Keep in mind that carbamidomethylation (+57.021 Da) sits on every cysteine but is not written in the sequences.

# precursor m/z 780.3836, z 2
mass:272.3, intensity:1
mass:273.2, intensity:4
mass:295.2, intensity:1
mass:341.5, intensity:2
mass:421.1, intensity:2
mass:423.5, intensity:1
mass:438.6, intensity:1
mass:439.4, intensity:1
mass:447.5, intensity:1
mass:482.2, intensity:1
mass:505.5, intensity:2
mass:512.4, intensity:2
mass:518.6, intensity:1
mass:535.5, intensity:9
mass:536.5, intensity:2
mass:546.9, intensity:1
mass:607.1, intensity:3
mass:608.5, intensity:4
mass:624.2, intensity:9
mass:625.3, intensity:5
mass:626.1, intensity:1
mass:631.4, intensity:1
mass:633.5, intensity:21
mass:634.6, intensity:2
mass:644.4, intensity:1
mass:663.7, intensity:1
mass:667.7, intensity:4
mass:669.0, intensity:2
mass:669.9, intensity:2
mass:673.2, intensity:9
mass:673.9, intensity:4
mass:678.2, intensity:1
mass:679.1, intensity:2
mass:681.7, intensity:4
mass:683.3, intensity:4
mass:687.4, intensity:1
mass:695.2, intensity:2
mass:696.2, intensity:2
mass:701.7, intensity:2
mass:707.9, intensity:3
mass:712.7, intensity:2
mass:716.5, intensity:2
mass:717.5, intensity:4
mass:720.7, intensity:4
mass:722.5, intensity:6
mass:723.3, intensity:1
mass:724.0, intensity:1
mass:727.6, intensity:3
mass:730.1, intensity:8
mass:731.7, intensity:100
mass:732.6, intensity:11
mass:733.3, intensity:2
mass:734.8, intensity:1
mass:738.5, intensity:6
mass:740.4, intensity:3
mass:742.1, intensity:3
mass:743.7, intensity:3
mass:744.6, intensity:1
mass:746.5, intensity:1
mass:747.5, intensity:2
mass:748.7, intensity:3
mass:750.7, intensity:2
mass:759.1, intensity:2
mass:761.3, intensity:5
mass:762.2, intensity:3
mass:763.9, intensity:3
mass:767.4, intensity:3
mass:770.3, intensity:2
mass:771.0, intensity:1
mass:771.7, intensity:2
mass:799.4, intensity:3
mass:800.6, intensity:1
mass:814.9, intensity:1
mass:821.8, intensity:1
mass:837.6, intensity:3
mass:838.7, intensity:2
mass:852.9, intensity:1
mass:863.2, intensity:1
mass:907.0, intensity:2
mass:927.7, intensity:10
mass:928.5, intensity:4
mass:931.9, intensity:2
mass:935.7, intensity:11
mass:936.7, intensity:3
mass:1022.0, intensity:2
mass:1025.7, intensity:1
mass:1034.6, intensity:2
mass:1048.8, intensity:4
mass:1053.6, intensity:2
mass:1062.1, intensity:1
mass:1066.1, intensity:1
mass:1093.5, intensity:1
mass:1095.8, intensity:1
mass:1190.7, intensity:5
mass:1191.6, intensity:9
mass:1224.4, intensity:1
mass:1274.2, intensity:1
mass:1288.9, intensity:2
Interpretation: GASPQAISSKPPS(+79.97)PR
Reliability: 0.99
Elemental formula: C63H107N20O24P | Calculated monoisotopic mass: 1558.7505 Da | Share of listed intensity explained: 55% | From protein: Protein IQ-DOMAIN 14 (IQD14, Q8LPG9) | Position in protein: 204-218 | Taxon: Arabidopsis thaliana | Residues whose order the peaks leave open: G1-A2, P4-A6, P11-S13, P14-R15
Ion assignments:
341.5 → y3-H3PO4+
512.4 → b6+
535.5 → y5-H3PO4+
536.5 → y5-H3PO4+ isotope
608.5 → b7-NH3+
624.2 → y12-H3PO4++
633.5 → y5+
634.6 → y5+ isotope
667.7 → y13-H3PO4++
673.2 → y12++
712.7 → b8+
716.5 → y13++
731.7 → p-H3PO4++
799.4 → b9+
800.6 → b9+ isotope
837.6 → y8-H3PO4+
927.7 → b10+
928.5 → b10+ isotope
935.7 → y8+
936.7 → y8+ isotope
1048.8 → y9+
1190.7 → b13-H3PO4+
1288.9 → b13+

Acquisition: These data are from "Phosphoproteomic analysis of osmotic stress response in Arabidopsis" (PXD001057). Taxon: Arabidopsis thaliana. Run on LTQ Orbitrap. Fragment m/z values are accurate only to about 0.5.